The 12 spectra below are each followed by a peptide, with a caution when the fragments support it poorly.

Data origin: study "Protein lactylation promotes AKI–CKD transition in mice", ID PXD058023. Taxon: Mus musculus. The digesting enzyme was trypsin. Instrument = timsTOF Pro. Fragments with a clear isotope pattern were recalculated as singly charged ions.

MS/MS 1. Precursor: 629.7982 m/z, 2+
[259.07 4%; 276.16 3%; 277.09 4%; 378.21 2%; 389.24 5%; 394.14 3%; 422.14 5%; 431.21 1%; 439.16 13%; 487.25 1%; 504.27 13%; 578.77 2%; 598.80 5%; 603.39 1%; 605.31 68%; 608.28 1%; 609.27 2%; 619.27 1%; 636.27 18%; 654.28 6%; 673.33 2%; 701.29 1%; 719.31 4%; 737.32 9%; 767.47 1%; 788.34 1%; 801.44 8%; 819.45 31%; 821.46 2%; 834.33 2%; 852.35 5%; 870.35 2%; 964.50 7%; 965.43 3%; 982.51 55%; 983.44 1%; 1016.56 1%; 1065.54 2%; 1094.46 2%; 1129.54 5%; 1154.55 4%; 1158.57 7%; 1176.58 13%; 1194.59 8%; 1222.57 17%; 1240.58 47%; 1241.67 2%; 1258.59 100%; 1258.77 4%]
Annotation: 259.07 is b(2)-H2O, 276.16 is y(2), 277.09 is b(2), 378.21 is int(YK(+86.04)), 389.24 is y(3), 422.14 is b(3)-H2O, 431.21 is int(K(+86.04)TD), 504.27 is y(4), 605.31 is y(5), 636.27 is b(4)-H2O, 654.28 is b(4), 737.32 is b(5)-H2O, 801.44 is y(6)-H2O, 819.45 is y(6), 852.35 is b(6)-H2O, 870.35 is b(6), 964.50 is y(7)-H2O, 965.43 is b(7)-H2O, 982.51 is y(7), 983.44 is b(7), 1094.46 is b(8)-H2O, 1129.54 is y(8), 1258.59 is parent
Top candidate: EM(+15.99)YK(+86.04)TDLEK (90%)
Molecular formula: C54H87N11O21S
Intensity explained: 71%
Protein match: Annexin A2 (Anxa2, P07356)

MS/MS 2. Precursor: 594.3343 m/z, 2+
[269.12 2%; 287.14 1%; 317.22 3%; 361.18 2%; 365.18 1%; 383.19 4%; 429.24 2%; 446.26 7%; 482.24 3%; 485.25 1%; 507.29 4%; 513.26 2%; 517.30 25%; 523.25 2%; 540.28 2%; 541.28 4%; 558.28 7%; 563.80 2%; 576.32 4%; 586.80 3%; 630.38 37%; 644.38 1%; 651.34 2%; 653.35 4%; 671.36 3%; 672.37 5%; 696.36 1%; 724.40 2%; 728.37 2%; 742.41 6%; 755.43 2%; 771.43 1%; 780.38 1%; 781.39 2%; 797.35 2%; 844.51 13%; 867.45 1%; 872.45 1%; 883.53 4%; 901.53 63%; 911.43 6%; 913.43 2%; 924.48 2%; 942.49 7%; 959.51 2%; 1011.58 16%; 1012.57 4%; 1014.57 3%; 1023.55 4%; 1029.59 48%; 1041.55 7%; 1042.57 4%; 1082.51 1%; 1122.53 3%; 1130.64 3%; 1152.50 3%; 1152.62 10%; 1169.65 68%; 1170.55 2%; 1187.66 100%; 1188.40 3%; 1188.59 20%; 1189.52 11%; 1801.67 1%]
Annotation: 269.12 is b(3)-H2O, 287.14 is b(3), 317.22 is y(3), 429.24 is y(4)-NH3, 446.26 is y(4), 517.30 is y(5), 540.28 is b(5)-H2O, 558.28 is b(5), 630.38 is y(6), 653.35 is b(6)-H2O, 671.36 is b(6), 724.40 is b(7)-H2O, 742.41 is b(7), 844.51 is y(7), 883.53 is y(8)-H2O, 901.53 is y(8), 924.48 is b(9)-H2O, 942.49 is b(9), 1011.58 is y(9)-H2O, 1012.57 is y(9)-NH3, 1023.55 is b(10)-H2O, 1029.59 is y(9), 1041.55 is b(10), 1130.64 is y(10), 1187.66 is parent
Top candidate: GTQGK(+86.04)IAEAVK (90%)
Molecular formula: C51H90N14O18
Intensity explained: 66%

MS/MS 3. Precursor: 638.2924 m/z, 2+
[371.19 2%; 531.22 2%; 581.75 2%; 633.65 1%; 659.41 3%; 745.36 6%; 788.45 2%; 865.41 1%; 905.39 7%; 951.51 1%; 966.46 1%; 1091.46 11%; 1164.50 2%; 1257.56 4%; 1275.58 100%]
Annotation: 371.19 is b(4), 531.22 is b(5), 581.75 is y(10)++, 745.36 is y(6), 905.39 is y(7), 1091.46 is y(9), 1275.58 is parent
Top candidate: LAGEC(+57.02)GGK(+86.04)NFH (40%)

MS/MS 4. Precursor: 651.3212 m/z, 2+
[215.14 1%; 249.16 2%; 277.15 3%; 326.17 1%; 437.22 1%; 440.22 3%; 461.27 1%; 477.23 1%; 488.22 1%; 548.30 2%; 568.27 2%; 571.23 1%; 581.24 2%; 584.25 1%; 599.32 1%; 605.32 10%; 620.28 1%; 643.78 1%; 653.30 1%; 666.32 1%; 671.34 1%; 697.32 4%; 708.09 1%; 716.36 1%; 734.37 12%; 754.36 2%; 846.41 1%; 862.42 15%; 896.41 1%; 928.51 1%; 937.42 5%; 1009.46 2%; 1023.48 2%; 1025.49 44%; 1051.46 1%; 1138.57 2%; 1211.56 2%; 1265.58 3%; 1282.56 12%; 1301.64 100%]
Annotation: 249.16 is a(2), 277.15 is b(2), 440.22 is b(3), 461.27 is y(3), 548.30 is y(4), 568.27 is b(4), 605.32 is y(5), 697.32 is b(5), 716.36 is y(6)-H2O, 734.37 is y(6), 862.42 is y(7), 1023.48 is b(8)-H2O, 1025.49 is y(8), 1138.57 is y(9), 1301.64 is parent
Top candidate: YIYQEGSK(+72.02)NK (85%)
Molecular formula: C58H88N14O20
Intensity explained: 81%
Protein match: Trifunctional enzyme subunit alpha, mitochondrial (Hadha, Q8BMS1)
Peptide ends: one end was not made by the enzyme

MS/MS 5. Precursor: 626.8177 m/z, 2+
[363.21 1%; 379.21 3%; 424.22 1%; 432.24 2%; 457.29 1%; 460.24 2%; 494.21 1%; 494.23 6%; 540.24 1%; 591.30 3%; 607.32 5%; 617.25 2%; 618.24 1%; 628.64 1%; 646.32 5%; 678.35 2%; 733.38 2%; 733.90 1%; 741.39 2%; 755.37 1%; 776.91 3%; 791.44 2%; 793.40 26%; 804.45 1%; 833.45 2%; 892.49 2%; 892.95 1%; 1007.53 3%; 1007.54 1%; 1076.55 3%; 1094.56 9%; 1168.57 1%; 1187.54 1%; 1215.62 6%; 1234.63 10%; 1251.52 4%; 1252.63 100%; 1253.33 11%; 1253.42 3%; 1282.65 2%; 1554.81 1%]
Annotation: 379.21 is y(3), 432.24 is a(4), 460.24 is b(4), 494.23 is y(4), 591.30 is y(9)++, 607.32 is y(5), 646.32 is b(5), 741.39 is b(6)-H2O, 793.40 is y(6), 1007.53 is y(7), 1076.55 is y(8)-H2O, 1094.56 is y(8), 1252.63 is parent
Top candidate: ASSK(+86.04)WLDGFR (90%)
Molecular formula: C57H85N15O17
Intensity explained: 71%
Protein match: Cytochrome b-c1 complex subunit 7 (Uqcrb, Q9D855)
Peptide ends: one end was not made by the enzyme

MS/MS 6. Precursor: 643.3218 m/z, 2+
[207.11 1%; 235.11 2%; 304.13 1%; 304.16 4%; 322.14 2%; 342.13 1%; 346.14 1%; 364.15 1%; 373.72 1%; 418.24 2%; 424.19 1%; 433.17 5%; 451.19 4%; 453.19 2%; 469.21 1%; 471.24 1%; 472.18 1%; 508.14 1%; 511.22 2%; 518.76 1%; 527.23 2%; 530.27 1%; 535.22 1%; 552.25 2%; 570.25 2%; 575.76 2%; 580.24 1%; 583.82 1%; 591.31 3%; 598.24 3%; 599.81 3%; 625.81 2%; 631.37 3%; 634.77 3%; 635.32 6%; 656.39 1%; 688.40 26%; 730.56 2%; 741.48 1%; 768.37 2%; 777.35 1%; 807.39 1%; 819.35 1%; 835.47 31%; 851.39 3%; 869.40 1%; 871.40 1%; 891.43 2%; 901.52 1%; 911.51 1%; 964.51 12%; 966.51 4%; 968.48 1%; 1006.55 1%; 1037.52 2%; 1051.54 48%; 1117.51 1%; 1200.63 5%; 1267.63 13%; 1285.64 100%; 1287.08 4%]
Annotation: 207.11 is a(2), 235.11 is b(2), 304.13 is b(3)-H2O, 304.16 is y(2), 322.14 is b(3), 364.15 is int(FSE), 433.17 is b(4)-H2O, 451.19 is b(4), 511.22 is int(FSEF), 580.24 is b(5)-H2O, 599.81 is y(9)++, 631.37 is y(4), 688.40 is y(5), 835.47 is y(6), 851.39 is b(7)-H2O, 869.40 is b(7), 964.51 is y(7), 1051.54 is y(8), 1285.64 is parent
Top candidate: SFSEFGK(+86.04)LER (90%)
Molecular formula: C58H88N14O19
Intensity explained: 74%
Protein match: Heterogeneous nuclear ribonucleoprotein Q (Hnrnpr, Q8VHM5)

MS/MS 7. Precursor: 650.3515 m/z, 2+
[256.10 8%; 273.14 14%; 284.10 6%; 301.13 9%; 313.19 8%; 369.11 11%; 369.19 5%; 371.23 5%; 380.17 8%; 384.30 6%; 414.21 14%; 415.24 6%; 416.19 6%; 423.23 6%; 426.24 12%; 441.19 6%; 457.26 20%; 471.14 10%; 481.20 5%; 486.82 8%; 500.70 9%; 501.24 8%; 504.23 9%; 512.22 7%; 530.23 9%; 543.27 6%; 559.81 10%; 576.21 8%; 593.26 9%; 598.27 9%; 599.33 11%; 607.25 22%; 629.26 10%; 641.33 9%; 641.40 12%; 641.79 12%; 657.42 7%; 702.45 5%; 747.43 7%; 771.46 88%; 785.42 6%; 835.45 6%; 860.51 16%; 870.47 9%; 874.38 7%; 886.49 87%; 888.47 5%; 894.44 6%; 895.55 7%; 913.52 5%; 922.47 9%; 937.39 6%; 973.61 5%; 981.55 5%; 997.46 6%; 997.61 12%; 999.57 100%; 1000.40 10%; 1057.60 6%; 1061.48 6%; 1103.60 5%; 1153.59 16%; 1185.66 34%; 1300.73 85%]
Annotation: 273.14 is a(2), 284.10 is b(2)-NH3, 301.13 is b(2), 371.23 is y(3)-H2O, 414.21 is b(3), 771.46 is y(6), 886.49 is y(7), 894.44 is b(7)-NH3, 981.55 is y(8)-H2O, 999.57 is y(8), 1153.59 is b(9), 1185.66 is y(9)
Top candidate: NWLDPAK(+86.04)EIK (75%); or NWLDPAKEIK(+86.04) (5%)
Positional isomers that this scan does not fully resolve.

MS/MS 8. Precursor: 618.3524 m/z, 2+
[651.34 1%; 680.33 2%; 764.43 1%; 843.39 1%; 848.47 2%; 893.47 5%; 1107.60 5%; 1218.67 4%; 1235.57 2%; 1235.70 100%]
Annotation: 651.34 is y(5), 764.43 is y(6), 893.47 is y(7), 1107.60 is y(8), 1235.70 is parent
Top candidate: KK(+86.04)EIYELAR (35%); or K(+86.04)KEIYELAR (5%)
Positional isomers that this scan does not fully resolve.

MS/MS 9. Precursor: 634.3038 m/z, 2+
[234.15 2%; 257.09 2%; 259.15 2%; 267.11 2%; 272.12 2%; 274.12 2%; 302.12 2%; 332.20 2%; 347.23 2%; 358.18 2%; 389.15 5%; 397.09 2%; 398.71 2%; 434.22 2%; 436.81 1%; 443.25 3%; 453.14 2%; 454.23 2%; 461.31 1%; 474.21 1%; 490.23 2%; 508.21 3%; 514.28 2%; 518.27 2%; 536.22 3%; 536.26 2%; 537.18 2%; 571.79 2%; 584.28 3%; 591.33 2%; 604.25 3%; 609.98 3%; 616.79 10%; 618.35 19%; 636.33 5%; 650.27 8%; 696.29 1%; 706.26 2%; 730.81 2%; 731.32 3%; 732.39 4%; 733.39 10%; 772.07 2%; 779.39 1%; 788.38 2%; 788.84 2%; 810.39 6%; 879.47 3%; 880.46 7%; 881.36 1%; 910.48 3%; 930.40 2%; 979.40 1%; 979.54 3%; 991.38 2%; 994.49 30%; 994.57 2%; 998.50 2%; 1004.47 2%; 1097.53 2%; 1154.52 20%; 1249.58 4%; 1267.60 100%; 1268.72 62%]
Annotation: 234.15 is y(2), 274.12 is b(2), 358.18 is y(6)-NH3++, 389.15 is b(3), 536.22 is b(4), 537.18 is int(C(+57.02)DFN), 618.35 is y(5), 650.27 is b(5), 732.39 is y(6), 879.47 is y(7), 930.40 is b(7)-NH3, 994.49 is y(8), 1154.52 is y(9), 1267.60 is parent
Top candidate: LC(+57.02)DFNPK(+72.02)SSK (85%)
Molecular formula: C54H86N14O19S
Intensity explained: 52%

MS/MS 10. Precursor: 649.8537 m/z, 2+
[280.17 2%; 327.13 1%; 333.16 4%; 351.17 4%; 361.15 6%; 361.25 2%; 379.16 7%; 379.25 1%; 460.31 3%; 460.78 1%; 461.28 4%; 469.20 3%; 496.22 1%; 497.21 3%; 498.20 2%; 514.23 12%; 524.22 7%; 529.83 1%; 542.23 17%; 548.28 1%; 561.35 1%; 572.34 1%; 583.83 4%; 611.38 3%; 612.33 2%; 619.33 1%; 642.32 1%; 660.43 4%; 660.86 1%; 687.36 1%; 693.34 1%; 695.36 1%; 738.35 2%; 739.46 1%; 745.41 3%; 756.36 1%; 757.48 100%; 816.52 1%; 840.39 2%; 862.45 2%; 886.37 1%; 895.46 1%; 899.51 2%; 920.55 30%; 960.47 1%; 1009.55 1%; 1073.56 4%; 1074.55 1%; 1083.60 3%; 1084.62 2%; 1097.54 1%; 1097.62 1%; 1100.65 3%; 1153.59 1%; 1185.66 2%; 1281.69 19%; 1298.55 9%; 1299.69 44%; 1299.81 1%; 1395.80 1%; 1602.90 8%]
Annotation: 361.15 is b(4)-H2O, 361.25 is y(2), 379.16 is b(4), 379.25 is y(6)++, 460.31 is y(3), 460.78 is y(7)++, 514.23 is a(5), 524.22 is b(5)-H2O, 542.23 is b(5), 561.35 is y(4), 583.83 is y(9)-H2O++, 611.38 is int(PVTVK(+86.04)), 612.33 is y(10)-H2O++, 660.43 is y(5), 738.35 is b(7), 739.46 is y(6)-H2O, 757.48 is y(6), 920.55 is y(7), 1083.60 is y(8)
Top candidate: GGTYYPVTVK(+86.04)K (85%)
Molecular formula: C61H95N13O18
Intensity explained: 58%
Protein match: Methylcrotonoyl-CoA carboxylase beta chain, mitochondrial (Mccc2, Q3ULD5)

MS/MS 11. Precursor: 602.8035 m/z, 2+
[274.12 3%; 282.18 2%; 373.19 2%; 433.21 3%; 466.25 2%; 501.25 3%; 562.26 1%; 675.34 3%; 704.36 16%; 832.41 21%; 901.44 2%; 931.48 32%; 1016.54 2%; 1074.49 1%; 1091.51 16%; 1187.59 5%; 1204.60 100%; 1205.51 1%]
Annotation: 274.12 is b(2), 373.19 is b(3), 433.21 is y(3), 466.25 is y(7)++, 501.25 is b(4), 704.36 is y(5), 832.41 is y(6), 901.44 is b(7), 931.48 is y(7), 1074.49 is y(8)-NH3, 1091.51 is y(8), 1204.60 is parent
Top candidate: IC(+57.02)VQGK(+86.04)EER (85%)
Molecular formula: C49H85N15O18S
Intensity explained: 93%
Protein match: Unconventional myosin-VI (Myo6, Q64331)

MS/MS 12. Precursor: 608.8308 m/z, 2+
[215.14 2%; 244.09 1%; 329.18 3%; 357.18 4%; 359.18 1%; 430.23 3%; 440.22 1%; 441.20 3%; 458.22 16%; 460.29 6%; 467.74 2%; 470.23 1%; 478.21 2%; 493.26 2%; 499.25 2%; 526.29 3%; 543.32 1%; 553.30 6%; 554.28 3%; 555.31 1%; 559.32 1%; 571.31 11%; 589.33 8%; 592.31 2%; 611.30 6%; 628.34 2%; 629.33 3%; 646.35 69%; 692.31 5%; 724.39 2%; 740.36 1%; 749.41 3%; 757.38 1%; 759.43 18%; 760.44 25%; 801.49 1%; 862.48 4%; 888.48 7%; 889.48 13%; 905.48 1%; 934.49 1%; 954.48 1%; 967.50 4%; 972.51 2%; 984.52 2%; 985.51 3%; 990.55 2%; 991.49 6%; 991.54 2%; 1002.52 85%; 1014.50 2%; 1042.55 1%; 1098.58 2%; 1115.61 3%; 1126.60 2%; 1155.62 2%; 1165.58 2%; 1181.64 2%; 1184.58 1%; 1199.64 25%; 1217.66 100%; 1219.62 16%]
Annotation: 215.14 is b(2), 329.18 is b(3), 357.18 is int(INE), 430.23 is a(4), 440.22 is b(4)-H2O, 441.20 is b(4)-NH3, 458.22 is b(4), 460.29 is y(3), 493.26 is y(8)-NH3++, 543.32 is a(5), 553.30 is b(5)-H2O, 554.28 is b(5)-NH3, 571.31 is b(5), 589.33 is y(4), 611.30 is b(6)-NH3, 628.34 is y(5)-H2O, 629.33 is y(5)-NH3, 646.35 is y(5), 740.36 is b(7)-NH3, 757.38 is b(7), 759.43 is y(6), 888.48 is y(7), 954.48 is b(8)-NH3, 984.52 is y(8)-H2O, 985.51 is y(8)-NH3, 1002.52 is y(8), 1042.55 is b(9), 1098.58 is y(9)-NH3, 1115.61 is y(9)
Top candidate: TINELGEK(+86.04)AR (90%)
Molecular formula: C51H89N15O19
Intensity explained: 53%
Protein match: Dihydrolipoyllysine-residue succinyltransferase component of 2-oxoglutarate dehydrogenase complex, mitochondrial (Dlst, Q9D2G2)